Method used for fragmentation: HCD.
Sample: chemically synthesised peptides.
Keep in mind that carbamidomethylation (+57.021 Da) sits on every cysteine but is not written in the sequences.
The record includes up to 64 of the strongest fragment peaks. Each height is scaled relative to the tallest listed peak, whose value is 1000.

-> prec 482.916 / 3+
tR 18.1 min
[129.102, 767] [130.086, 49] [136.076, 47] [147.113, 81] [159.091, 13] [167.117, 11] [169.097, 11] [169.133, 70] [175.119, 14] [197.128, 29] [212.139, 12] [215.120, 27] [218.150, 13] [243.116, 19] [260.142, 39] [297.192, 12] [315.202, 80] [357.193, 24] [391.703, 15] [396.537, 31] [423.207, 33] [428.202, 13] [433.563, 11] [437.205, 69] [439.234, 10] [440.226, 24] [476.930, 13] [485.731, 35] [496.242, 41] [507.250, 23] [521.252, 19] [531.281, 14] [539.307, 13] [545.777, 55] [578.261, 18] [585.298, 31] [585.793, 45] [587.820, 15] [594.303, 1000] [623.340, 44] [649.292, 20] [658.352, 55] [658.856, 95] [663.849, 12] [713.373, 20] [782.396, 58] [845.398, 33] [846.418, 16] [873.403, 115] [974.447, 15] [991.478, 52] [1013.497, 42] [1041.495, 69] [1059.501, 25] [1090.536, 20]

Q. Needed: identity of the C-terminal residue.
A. Lysine, i.e. K.

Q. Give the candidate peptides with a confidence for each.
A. MKPVWRSSCPAK 99%

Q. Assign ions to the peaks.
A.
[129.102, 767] [y1-H2O] [130.086, 49] [y1-NH3] [136.076, 47] [?] [147.113, 81] [y1] [159.091, 13] [imm(W)] [167.117, 11] [?] [169.097, 11] [internal PA] [169.133, 70] [internal PV-CO] [175.119, 14] [?] [197.128, 29] [internal PV] [212.139, 12] [?] [215.120, 27] [?] [218.150, 13] [y2] [243.116, 19] [b2-NH3] [260.142, 39] [b2] [297.192, 12] [y3-H2O] [315.202, 80] [y3] [357.193, 24] [b3] [391.703, 15] [?] [396.537, 31] [y10+++] [423.207, 33] [?] [428.202, 13] [?] [433.563, 11] [?] [437.205, 69] [?] [439.234, 10] [b4-NH3] [440.226, 24] [?] [476.930, 13] [?] [485.731, 35] [?] [496.242, 41] [y8++] [507.250, 23] [?] [521.252, 19] [?] [531.281, 14] [?] [539.307, 13] [internal PVWR] [545.777, 55] [y9++] [578.261, 18] [?] [585.298, 31] [y10-H2O++] [585.793, 45] [y10-NH3++] [587.820, 15] [?] [594.303, 1000] [y10++] [623.340, 44] [?] [649.292, 20] [y6] [658.352, 55] [y11++] [658.856, 95] [?] [663.849, 12] [?] [713.373, 20] [internal PVWRSS] [782.396, 58] [?] [845.398, 33] [?] [846.418, 16] [?] [873.403, 115] [?] [974.447, 15] [y8-NH3] [991.478, 52] [y8] [1013.497, 42] [?] [1041.495, 69] [?] [1059.501, 25] [?] [1090.536, 20] [y9]